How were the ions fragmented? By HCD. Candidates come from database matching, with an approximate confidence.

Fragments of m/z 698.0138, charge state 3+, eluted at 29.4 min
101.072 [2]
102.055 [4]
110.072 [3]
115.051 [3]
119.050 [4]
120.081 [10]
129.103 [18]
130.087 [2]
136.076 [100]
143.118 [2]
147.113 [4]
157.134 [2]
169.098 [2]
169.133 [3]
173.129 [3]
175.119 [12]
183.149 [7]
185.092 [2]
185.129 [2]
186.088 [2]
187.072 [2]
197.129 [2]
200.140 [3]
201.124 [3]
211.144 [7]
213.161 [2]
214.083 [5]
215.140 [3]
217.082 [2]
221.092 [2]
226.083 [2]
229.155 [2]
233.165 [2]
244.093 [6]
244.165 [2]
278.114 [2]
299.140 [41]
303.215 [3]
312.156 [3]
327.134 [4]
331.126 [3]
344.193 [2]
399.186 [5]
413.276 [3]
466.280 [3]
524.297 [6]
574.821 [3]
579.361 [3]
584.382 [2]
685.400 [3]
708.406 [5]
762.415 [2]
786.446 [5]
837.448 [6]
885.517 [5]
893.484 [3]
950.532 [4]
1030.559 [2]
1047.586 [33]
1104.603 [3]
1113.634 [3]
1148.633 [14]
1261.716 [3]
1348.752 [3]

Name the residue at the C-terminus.
Arginine (R)

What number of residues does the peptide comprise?
It has 18 residues.

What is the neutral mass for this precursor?
Neutral mass: 2091.020 Da; formula: (m/z − 1.00728) × 3.

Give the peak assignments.
175.119 = y(1) | 303.215 = y(2) | 466.280 = y(3) | 579.361 = y(4) | 708.406 = y(5) | 837.448 = y(6) | 950.532 = y(7) | 1047.586 = y(8) | 524.297 = y(8)(2+) | 1148.633 = y(9) | 574.821 = y(9)(2+) | 1261.716 = y(10) | 1348.752 = y(11) | 327.134 = b(2) | 1030.559 = y(8)-NH3 | 299.140 = a(2) | 115.051 = int(GG) | 173.129 = int(SI-CO) | 183.149 = int(PL-CO) | 187.072 = int(GE) | 197.129 = int(IT-H2O) | 201.124 = int(SI) | 211.144 = int(PL) | 215.140 = int(IT) | 217.082 = int(ES) | 221.092 = int(YG) | 226.083 = int(GGE-H2O) | 244.093 = int(GGE) | 278.114 = int(YGG) | 331.126 = int(GGES) | 102.055 = immonium E | 136.076 = immonium Y

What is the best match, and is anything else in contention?
YYGGESSSITPLEELYKR - very strong

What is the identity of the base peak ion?
The peak at m/z 136.076 is the ion immonium Y, which here means the immonium ion of tyrosine.

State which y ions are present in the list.
y1, y2, y3, y4, y5, y6, y7, y8, y9, y10 and y11.

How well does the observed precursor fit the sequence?
Error +1.7 ppm vs. calculated m/z 698.0126.

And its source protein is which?
Rab GDP dissociation inhibitor alpha (GDI1, P31150), residues 38 to 55.